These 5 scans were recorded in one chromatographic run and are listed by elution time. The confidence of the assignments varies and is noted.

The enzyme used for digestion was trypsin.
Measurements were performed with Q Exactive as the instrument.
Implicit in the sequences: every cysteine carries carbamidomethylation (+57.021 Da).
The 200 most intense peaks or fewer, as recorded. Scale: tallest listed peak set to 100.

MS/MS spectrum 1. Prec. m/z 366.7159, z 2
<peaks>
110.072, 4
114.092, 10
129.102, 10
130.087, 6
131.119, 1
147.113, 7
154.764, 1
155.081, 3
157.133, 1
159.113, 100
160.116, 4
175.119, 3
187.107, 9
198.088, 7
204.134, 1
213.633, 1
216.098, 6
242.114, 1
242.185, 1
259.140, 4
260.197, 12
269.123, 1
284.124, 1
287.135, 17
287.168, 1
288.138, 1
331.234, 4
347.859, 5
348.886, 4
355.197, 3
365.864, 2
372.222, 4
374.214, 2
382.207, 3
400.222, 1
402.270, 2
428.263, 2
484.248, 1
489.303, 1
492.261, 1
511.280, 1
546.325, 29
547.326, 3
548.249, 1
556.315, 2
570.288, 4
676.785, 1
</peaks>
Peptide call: SVGSAALK, 0.85
Mods: none
Precursor mass error: -0.7 ppm
Cleavages seen: 6 of 7
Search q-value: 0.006
Observed mass: 731.417 Da
Stretches of unproven order: S1-V2
Peaks accounted for: 147.11 (y1), 260.20 (y2), 331.23 (y3), 402.27 (y4), 489.30 (y5), 546.33 (y6), 187.11 (b2), 129.10 (y1-H2O), 130.09 (y1-NH3), 242.19 (y2-H2O), 159.11 (a2), 198.09 (int(GSA-H2O)), 216.10 (int(GSA)), 287.14 (int(GSAA)), 160.12 (a2 iso1), 288.14 (int(GSAA) iso1), 547.33 (y6 iso1)

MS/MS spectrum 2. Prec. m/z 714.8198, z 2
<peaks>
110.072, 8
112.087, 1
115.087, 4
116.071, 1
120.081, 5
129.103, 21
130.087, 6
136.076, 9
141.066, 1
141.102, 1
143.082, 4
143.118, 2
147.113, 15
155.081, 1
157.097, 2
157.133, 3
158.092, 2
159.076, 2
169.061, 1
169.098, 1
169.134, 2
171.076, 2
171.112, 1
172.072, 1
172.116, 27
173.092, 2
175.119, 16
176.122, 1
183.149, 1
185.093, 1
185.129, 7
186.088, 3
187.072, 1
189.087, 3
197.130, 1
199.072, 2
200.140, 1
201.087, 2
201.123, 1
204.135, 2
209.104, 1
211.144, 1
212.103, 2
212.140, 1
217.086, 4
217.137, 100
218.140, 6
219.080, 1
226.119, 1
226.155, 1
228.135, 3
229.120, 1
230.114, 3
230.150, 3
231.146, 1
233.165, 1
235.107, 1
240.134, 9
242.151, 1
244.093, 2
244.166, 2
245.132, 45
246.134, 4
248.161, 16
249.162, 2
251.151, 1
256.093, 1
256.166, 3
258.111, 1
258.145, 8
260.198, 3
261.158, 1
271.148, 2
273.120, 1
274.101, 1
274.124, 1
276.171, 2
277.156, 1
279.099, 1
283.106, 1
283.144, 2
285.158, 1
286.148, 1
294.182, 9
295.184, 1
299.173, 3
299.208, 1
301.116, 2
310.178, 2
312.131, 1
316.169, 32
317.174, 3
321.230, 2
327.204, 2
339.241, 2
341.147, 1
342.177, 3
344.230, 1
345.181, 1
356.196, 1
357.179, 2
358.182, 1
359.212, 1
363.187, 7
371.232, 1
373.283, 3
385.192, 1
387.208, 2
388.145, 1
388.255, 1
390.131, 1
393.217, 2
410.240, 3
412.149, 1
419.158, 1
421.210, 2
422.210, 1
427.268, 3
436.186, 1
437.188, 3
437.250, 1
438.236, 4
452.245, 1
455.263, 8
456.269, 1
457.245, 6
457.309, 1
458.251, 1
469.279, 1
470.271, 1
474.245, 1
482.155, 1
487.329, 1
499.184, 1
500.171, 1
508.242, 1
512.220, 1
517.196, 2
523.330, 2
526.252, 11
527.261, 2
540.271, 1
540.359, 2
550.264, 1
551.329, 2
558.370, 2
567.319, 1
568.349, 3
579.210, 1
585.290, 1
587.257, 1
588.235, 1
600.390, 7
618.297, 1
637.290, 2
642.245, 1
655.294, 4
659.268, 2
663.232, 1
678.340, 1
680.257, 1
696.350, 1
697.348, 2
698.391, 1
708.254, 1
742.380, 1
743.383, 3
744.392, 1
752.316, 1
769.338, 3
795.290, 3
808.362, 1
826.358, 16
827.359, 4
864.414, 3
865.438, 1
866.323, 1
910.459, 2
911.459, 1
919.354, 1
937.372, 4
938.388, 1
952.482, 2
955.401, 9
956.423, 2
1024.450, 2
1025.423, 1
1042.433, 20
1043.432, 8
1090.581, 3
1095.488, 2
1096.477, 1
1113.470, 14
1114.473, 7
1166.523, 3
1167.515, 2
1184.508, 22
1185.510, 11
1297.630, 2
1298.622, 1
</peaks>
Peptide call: no reliable match
Observed mass: 1427.625 Da

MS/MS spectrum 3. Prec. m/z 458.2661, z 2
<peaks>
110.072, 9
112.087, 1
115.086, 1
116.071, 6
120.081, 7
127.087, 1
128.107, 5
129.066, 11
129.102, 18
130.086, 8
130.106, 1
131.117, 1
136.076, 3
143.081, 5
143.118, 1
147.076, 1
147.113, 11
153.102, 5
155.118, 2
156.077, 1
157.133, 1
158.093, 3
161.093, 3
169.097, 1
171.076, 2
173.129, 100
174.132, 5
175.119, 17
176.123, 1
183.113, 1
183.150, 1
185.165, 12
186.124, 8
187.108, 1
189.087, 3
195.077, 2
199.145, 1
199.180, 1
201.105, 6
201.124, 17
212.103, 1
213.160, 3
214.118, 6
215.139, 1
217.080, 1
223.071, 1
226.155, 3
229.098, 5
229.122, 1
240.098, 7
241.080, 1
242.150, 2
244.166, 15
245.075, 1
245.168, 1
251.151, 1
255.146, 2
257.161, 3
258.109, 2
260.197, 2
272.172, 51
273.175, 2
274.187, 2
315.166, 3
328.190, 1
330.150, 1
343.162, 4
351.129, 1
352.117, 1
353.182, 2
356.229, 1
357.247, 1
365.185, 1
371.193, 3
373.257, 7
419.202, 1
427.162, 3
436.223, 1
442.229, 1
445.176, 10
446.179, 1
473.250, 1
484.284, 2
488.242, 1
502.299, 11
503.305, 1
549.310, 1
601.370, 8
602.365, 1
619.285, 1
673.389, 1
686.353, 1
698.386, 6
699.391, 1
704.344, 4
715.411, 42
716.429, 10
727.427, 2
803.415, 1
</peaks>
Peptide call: TVNVEVVR, 0.95
Mods: none
Precursor mass error: -1.0 ppm
Cleavages seen: 6 of 7
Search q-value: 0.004
Observed mass: 914.518 Da
Stretches of unproven order: T1-V2
Peaks accounted for: 175.12 (y1), 274.19 (y2), 373.26 (y3), 502.30 (y4), 601.37 (y5), 715.41 (y6), 201.12 (b2), 315.17 (b3), 158.09 (y1-NH3), 257.16 (y2-NH3), 356.23 (y3-NH3), 484.28 (y4-H2O), 698.39 (y6-NH3), 183.11 (b2-H2O), 173.13 (a2), 186.12 (int(VN-CO)), 199.15 (int(VV)), 214.12 (int(VN)), 328.19 (int(VEV)), 343.16 (int(NVE)), 442.23 (int(VNVE)), 112.09 (imm(R-NH3)), 174.13 (a2 iso1), 176.12 (y1 iso1), 503.31 (y4 iso1), 699.39 (y6-NH3 iso1)

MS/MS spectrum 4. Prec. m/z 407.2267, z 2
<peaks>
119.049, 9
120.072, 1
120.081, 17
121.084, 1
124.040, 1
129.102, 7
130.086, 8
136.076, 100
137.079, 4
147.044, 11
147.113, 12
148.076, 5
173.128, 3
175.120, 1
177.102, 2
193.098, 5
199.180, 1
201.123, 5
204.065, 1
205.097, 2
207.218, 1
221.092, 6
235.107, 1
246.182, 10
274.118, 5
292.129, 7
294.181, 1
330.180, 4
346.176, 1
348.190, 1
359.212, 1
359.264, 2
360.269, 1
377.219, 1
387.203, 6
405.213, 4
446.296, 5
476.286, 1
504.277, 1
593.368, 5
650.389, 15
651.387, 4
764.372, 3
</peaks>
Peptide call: YGFSLVK, 0.90
Mods: none
Precursor mass error: -5.4 ppm
Cleavages seen: 6 of 6
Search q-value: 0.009
Observed mass: 812.439 Da
Stretches of unproven order: none
Peaks accounted for: 147.11 (y1), 246.18 (y2), 359.26 (y3), 446.30 (y4), 593.37 (y5), 650.39 (y6), 221.09 (b2), 129.10 (y1-H2O), 130.09 (y1-NH3), 193.10 (a2), 173.13 (int(SL-CO)), 177.10 (int(GF-CO)), 201.12 (int(SL)), 205.10 (int(GF)), 235.11 (int(FS)), 274.12 (int(GFS-H2O)), 292.13 (int(GFS)), 330.18 (int(FSL-H2O)), 348.19 (int(FSL)), 405.21 (int(GFSL)), 120.08 (imm(F)), 136.08 (imm(Y)), 121.08 (imm(F) iso1), 137.08 (imm(Y) iso1), 360.27 (y3 iso1), 651.39 (y6 iso1)

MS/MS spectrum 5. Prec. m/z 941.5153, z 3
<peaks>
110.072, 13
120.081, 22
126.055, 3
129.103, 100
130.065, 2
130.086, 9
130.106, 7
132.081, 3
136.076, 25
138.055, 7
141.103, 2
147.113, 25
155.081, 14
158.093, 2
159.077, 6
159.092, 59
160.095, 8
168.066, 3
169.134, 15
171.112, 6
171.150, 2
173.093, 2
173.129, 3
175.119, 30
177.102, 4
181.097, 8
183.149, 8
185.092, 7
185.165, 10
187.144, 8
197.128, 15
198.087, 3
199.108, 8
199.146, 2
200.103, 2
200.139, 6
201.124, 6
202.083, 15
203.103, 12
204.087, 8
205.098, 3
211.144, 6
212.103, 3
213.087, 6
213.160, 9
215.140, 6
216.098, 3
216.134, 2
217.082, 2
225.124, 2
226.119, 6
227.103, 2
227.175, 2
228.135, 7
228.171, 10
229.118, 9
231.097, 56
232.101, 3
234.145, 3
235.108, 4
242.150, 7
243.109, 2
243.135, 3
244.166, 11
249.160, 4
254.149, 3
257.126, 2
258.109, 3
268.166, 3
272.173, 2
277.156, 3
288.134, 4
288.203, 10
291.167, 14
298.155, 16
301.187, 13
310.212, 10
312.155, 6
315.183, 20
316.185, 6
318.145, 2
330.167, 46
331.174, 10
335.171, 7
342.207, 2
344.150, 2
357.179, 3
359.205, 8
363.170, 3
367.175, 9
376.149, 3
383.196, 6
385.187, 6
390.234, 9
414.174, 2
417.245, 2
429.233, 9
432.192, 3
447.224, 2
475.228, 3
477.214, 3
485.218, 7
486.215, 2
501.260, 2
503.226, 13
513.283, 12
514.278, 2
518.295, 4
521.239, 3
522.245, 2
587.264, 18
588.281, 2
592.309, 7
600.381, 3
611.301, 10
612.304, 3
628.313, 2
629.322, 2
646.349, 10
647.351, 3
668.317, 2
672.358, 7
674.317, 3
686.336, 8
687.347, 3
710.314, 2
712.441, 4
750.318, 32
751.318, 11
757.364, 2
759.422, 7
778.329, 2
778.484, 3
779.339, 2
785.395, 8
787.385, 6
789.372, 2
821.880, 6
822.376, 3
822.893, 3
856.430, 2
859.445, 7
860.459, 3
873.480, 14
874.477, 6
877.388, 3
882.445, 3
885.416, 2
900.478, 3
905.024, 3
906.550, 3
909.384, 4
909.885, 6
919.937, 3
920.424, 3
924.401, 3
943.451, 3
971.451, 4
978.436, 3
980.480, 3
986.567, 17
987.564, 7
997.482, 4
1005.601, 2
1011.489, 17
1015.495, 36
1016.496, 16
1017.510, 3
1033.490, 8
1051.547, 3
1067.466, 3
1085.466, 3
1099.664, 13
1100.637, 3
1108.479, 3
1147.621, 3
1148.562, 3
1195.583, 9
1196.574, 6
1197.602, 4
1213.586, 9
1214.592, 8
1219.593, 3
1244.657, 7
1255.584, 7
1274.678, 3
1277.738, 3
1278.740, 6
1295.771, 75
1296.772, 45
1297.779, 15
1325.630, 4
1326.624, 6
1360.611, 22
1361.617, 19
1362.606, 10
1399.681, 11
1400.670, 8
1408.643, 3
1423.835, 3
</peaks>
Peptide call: not identified
Observed mass: 2821.524 Da